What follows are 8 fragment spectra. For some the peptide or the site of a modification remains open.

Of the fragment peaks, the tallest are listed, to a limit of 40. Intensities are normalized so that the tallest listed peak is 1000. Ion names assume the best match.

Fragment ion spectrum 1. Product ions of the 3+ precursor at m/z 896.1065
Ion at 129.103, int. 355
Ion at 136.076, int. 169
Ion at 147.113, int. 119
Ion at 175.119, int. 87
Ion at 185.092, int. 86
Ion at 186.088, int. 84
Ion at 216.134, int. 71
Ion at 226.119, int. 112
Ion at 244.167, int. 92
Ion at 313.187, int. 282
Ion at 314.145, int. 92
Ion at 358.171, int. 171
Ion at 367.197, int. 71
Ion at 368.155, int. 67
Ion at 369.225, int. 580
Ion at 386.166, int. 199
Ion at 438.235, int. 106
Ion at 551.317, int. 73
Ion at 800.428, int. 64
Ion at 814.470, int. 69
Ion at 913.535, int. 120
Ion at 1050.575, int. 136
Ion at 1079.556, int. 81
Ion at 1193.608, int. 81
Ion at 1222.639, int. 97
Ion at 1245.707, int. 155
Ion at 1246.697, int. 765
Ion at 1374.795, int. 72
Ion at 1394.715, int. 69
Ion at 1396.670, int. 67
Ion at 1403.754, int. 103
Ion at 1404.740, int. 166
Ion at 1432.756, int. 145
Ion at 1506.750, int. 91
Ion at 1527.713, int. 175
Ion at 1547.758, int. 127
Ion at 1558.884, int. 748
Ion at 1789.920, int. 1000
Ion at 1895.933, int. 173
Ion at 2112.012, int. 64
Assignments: y1+ +R at 175.119; y3+ +PP at 369.225; y18+ at 1895.933; y20+ +SE at 2112.012; b2+ +NA at 186.088; b4+ +AG at 314.145; y11-H2O+ at 1222.639
Match: NAAGLFSEPSESTGPVTVKDDVDPPR via the M+1 peak
Probability correct: 90%
Monoisotopic mass: 2684.2930 Da; Backbone bonds with an ion: 6 of 25; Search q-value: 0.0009; Residues the ladder does not order: N1-A2, A3-G4, L5-F6, S7-E8, P9-D23

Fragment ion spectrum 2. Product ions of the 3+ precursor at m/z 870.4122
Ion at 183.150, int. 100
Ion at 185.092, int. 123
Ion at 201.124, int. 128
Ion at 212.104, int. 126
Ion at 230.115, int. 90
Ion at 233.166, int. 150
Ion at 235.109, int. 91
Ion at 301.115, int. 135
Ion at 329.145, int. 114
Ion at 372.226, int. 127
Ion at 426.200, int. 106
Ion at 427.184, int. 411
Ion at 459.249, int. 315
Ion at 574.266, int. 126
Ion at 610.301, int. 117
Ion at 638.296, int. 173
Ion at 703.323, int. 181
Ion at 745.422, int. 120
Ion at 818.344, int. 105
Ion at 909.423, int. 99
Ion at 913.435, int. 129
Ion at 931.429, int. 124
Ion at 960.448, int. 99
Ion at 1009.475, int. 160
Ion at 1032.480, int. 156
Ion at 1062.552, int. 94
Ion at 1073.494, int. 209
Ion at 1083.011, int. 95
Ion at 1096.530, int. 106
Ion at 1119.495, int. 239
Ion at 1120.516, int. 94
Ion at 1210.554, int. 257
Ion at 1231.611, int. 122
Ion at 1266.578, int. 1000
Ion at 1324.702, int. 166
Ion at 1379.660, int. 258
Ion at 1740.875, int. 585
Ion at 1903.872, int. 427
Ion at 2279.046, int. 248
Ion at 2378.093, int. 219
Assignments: y3+ +HFR at 459.249; y4+ +D at 574.266; y5+ +E at 703.323; y6+ +D at 818.344; y7+ +I at 931.429; y8+ +T at 1032.480; y9+ +S at 1119.495; y10+ +F at 1266.578; y11+ +I at 1379.660; y16+ at 1903.872; y19+ +DFL at 2279.046; y20+ +V at 2378.093; b2+ +QT at 230.115; b2-H2O+ at 212.104; b4-H2O+ at 426.200; b4-NH3+ at 427.184; b10-H2O+ at 1073.494; b11-H2O+ at 1210.554; internal TV at 201.124; internal FS at 235.109; internal NEG at 301.115
Match: QTVDFLSNEGHIFSTIDEDHFR via the M+2 peak
Probability correct: 80%
Close rivals: QTVDFLSN(+0.98)EGHIFSTIDEDHFR via the M+1 peak (20%)
The extra dalton could be deamidation or an isotope peak.

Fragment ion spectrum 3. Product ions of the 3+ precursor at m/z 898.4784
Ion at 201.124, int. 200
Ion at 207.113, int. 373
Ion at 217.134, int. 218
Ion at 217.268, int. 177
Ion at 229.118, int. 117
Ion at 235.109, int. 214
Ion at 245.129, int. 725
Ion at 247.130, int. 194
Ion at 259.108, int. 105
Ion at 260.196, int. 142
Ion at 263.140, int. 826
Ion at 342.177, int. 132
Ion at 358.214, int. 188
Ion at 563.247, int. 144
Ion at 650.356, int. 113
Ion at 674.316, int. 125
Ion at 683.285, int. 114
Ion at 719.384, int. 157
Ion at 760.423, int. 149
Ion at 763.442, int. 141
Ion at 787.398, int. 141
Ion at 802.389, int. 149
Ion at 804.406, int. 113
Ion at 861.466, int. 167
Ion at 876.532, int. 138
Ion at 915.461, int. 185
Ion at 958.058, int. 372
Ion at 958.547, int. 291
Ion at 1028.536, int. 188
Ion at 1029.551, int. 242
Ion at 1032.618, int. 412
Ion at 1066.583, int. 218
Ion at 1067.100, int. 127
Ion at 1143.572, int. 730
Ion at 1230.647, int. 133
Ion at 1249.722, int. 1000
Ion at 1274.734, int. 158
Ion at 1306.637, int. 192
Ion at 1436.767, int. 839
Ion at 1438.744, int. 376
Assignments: y6+ at 650.356; y7+ +I at 763.442; y8+ +L at 876.532; y10+ +GV at 1032.618; y12+ +EL at 1274.734; y18++ at 958.058; b2+ +SF at 235.109; b5+ +DNV at 563.247; a2+ at 207.113
Match: SFDNVDTPASSLK(+57.02)ELGVLIFAIGSR
Probability correct: 35%

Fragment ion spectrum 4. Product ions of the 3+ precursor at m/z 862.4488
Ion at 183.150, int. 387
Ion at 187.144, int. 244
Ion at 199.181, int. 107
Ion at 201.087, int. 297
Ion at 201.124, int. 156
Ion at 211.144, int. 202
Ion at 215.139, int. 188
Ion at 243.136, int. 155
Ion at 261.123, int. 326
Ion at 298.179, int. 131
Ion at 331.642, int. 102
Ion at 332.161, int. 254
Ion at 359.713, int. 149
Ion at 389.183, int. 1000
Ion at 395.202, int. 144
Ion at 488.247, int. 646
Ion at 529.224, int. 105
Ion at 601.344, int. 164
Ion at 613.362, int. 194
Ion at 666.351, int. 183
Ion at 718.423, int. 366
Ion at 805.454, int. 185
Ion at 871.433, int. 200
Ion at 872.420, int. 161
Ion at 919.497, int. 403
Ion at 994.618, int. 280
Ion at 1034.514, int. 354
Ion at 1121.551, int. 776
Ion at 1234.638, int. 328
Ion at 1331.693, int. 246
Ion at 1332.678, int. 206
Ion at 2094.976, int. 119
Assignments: y3+ +GYR at 395.202; y6+ +PII at 718.423; y6++ at 359.713; y7+ +S at 805.454; y9+ +GG at 919.497; y10+ +D at 1034.514; y11+ +S at 1121.551; y12+ +L at 1234.638; y13+ +P at 1331.693; y13++ at 666.351; internal TLSW at 488.247
Match: GPTFITLSWFTPLSDGGSPIIGYR via the M+3 peak
Probability correct: 90%
Monoisotopic mass: 2581.3217 Da; Backbone bonds with an ion: 8 of 23; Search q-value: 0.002; Residues the ladder does not order: G1-T11, P19-I21, G22-R24

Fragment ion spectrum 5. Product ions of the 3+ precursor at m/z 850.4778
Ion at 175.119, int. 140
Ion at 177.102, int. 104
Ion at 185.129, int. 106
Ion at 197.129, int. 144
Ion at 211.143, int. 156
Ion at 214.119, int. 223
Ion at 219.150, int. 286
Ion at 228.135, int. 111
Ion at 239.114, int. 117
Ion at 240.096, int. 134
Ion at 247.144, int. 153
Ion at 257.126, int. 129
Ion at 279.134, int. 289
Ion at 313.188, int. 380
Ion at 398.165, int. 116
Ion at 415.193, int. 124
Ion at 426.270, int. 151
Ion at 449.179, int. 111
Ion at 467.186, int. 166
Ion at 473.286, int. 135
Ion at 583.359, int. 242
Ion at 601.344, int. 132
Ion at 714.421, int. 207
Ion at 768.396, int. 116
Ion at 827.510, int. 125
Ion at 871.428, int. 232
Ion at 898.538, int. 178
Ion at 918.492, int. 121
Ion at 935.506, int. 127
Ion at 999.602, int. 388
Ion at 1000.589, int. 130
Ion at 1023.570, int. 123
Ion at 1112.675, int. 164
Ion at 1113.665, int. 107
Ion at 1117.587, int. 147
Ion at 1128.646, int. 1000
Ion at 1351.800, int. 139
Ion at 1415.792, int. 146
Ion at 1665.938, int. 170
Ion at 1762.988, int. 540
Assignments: y1+ +R at 175.119; y5+ at 473.286; y6+ +Q at 601.344; y7+ +L at 714.421; y8+ +L at 827.510; y9+ +A at 898.538; y10+ +T at 999.602; y11+ +L at 1112.675; y14+ +GM(+15.99)V at 1415.792; y16+ +HL at 1665.938; y17+ +P at 1762.988; b2+ +QQ at 257.126; b4+ +TG at 415.193; y14-CH4SO+ at 1351.800; b2-H2O+ at 239.114; b2-NH3+ at 240.096; b4-NH3+ at 398.165; b8-NH3+ at 768.396; internal ALLQ at 426.270
Match: QQTGSLVAPHLGM(+15.99)VLTALLQGLAGR via the M+2 peak
Probability correct: 98%
Monoisotopic mass: 2546.4003 Da; Backbone bonds with an ion: 13 of 24; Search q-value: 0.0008; Residues the ladder does not order: T3-G4, S5-A8, H10-L11, G12-V14, G21-G24

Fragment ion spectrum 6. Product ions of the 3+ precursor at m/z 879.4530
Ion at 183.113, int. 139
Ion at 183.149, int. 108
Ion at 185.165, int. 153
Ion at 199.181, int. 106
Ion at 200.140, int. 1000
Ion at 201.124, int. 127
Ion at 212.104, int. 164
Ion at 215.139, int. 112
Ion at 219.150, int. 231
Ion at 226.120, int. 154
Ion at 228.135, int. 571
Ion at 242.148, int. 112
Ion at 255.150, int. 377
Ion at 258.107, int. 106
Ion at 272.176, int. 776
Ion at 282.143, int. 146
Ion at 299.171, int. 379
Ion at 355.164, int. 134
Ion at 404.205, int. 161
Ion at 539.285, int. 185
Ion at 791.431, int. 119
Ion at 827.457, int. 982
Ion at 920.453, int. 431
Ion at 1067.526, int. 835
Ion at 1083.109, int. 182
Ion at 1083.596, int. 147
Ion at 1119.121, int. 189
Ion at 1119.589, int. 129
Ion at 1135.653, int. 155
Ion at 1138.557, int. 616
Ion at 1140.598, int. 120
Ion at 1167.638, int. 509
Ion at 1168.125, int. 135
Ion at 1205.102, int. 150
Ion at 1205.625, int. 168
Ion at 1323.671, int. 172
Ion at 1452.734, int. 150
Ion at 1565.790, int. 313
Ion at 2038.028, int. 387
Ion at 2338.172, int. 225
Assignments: y8+ at 920.453; y9+ +F at 1067.526; y10+ +A at 1138.557; y11+ +K(+57.02) at 1323.671; y12+ +E at 1452.734; y13+ +L at 1565.790; y17+ at 2038.028; y20+ +NSV at 2338.172; y21++ +A at 1205.102; b2+ +NL at 228.135; b3+ +A at 299.171; b3-NH3+ at 282.143; a2+ at 200.140; internal VT-H2O at 183.113; internal VT at 201.124
Match: NLANSVTEEILEK(+57.02)AFGQFGNLER
Probability correct: 40%

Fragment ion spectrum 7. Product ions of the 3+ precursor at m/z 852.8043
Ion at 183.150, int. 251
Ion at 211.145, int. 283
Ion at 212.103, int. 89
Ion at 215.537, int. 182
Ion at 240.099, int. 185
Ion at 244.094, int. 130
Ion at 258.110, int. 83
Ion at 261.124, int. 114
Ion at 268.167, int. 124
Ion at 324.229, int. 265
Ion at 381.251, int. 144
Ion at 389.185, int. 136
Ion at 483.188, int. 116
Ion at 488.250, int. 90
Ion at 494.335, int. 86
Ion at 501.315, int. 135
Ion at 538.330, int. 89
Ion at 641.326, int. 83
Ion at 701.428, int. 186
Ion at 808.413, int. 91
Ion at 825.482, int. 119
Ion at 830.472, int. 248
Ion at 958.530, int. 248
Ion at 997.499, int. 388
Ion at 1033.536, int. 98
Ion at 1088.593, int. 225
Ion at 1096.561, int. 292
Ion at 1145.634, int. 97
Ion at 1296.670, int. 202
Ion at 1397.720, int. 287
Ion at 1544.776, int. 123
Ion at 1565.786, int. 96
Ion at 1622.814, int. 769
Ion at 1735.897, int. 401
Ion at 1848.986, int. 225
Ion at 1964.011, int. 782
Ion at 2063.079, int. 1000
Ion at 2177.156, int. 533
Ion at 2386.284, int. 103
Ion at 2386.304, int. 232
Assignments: no assignments
Match: no confident match

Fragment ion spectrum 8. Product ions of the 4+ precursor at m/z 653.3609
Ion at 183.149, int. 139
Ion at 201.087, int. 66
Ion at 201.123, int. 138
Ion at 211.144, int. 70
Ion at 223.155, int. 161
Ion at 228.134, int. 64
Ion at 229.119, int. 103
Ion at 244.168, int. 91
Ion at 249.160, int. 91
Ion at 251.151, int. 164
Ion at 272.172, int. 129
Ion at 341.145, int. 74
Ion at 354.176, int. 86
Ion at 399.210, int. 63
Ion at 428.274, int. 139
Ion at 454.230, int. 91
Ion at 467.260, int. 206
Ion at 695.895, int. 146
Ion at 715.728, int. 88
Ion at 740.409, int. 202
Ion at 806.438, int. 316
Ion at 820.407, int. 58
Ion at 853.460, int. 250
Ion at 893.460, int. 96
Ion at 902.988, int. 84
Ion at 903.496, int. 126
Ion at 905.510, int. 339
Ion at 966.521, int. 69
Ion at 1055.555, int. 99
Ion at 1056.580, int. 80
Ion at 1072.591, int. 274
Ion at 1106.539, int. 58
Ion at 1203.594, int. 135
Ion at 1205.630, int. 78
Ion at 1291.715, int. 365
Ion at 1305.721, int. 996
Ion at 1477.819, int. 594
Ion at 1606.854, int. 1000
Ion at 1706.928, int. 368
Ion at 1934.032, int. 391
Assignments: y2+ +PR at 272.172; y3+ +R at 428.274; y10+ at 1291.715; y11++ +V at 695.895; y12+ +S at 1477.819; y13+ +E at 1606.854; y14++ +V at 853.460; y16+ +EV at 1934.032; y18++ +PL at 1072.591; b2+ +LP at 211.144; b5+ +GAQ at 467.260; b8+ +PLE at 806.438; b9+ +V at 905.510; a2+ at 183.149; precursor++ at 1305.721; internal SL at 201.123; internal EV at 229.119; internal PGAQ at 354.176
Match: LPGAQPLEVVESVYK(+57.02)SLVTDRPR
Probability correct: 65%
Close rivals: LPGAQPLEVVESVYKSLVTD(+57.02)RPR (5%)
Too few site-determining ions to place the modification firmly.

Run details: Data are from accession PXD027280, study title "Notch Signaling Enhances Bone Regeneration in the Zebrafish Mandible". Sample source (organism): Danio rerio. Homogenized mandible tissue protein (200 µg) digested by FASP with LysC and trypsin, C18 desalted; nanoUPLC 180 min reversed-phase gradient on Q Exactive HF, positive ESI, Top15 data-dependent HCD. Digested with trypsin. Instrument for these spectra: Q Exactive HF. Fragment peaks have been charge-reduced to 1+ wherever their charge could be determined.